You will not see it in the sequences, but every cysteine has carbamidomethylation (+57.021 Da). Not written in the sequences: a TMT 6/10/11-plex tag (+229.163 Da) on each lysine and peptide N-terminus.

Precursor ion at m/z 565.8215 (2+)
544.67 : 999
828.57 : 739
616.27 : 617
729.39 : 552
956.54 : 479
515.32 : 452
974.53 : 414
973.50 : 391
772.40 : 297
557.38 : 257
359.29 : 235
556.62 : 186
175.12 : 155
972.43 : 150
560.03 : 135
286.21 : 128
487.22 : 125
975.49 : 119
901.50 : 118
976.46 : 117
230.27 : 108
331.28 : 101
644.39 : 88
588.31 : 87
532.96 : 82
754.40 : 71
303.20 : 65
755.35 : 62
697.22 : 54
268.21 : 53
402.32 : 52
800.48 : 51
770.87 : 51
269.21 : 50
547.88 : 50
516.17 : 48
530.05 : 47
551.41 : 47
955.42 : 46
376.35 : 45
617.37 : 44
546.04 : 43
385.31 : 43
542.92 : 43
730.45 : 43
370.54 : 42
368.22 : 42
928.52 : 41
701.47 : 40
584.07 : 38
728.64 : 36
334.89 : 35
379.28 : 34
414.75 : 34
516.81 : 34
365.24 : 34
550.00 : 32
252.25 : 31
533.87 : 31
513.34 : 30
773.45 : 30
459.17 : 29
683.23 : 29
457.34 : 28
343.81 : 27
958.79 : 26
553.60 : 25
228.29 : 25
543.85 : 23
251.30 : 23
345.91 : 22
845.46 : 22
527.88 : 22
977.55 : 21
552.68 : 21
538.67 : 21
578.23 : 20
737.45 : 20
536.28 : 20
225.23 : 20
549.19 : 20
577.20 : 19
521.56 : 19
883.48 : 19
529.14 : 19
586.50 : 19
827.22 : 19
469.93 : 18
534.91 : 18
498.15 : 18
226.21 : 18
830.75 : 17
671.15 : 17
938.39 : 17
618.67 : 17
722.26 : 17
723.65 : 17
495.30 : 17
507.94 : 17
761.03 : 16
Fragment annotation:
828.57  b5
616.27  b3
729.39  b4
956.54  b6
515.32  y4
772.40  y6
359.29  b1
556.62  prec-H2O²⁺
175.12  y1
286.21  y2-NH3
487.22  b2
331.28  a1
644.39  y5
588.31  a3
754.40  y6-H2O
303.20  y2
402.32  y3
800.48  a5
516.17  y4 M+1
617.37  b3 M+1
385.31  y3-NH3
730.45  b4 M+1
928.52  a6
773.45  y6 M+1
Rank 1: EQELVQR
Posterior probability: 99%
PTMs: only the fixed ones | Chemical formula: C45[13C]4H84N13[15N]O16 | Monoisotopic mass: 1129.6294 Da | Intensity explained: 50% | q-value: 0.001 | Protein match: Uncharacterized protein (PAPYR_5296, A0ABQ8UHS0) | Position in protein: 1681-1687 | Observed mass: 1129.628 Da

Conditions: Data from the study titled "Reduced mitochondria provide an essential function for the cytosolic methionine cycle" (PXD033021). Species of origin: Paratrimastix pyriformis. Proteins were cut into peptides with trypsin. The measurements used Orbitrap Fusion as the mass spectrometer and CID for fragmentation. Fragment masses are of low resolution, good to about 0.5 m/z.